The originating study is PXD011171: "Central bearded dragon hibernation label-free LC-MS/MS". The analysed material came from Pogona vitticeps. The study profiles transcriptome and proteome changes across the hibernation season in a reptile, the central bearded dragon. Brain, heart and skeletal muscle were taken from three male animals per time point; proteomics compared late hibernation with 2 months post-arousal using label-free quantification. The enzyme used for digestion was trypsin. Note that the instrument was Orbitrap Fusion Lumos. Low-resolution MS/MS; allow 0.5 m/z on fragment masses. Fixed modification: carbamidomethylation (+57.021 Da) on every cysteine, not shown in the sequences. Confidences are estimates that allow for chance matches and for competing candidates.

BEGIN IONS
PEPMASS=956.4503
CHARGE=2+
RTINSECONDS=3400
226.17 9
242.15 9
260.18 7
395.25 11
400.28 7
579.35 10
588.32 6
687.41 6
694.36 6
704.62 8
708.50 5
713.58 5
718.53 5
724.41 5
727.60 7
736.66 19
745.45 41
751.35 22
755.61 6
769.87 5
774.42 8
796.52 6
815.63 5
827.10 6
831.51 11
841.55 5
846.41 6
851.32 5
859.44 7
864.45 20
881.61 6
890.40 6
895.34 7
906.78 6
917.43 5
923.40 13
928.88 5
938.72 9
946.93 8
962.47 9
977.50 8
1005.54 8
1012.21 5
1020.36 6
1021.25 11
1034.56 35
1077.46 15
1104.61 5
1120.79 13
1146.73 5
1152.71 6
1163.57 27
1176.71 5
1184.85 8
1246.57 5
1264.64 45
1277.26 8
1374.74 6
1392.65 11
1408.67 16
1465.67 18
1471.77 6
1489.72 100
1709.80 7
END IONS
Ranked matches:
#1 TTGYPQTEGLLGDCMLR [0.99]
Modifications: only the fixed ones; Elemental formula: C80H130N22O28S2; Theoretical neutral mass: 1910.8866 Da; Error: -0.3 ppm; Cleavages seen: 11 of 16; From protein: Endophilin-A3 isoform X1 (SH3GL3, A0ABM5EX03); Organism: Pogona vitticeps; Stretches of unproven order: T1-G3, C14-R17
Fragment ions: y4 (579.35), y5 (694.36), y6 (751.35), y7 (864.45), y8 (977.50), y9 (1034.56), y10 (1163.57), y11 (1264.64), y12 (1392.65), y13 (1489.72), y13^2 (745.45), y14^2 (827.10), b3 (260.18), y11-H2O (1246.57), y12-H2O (1374.74), y13-H2O (1471.77), y13-H2O^2 (736.66), b3-H2O (242.15), b9-H2O (917.43), a4 (395.25), a14 (1465.67)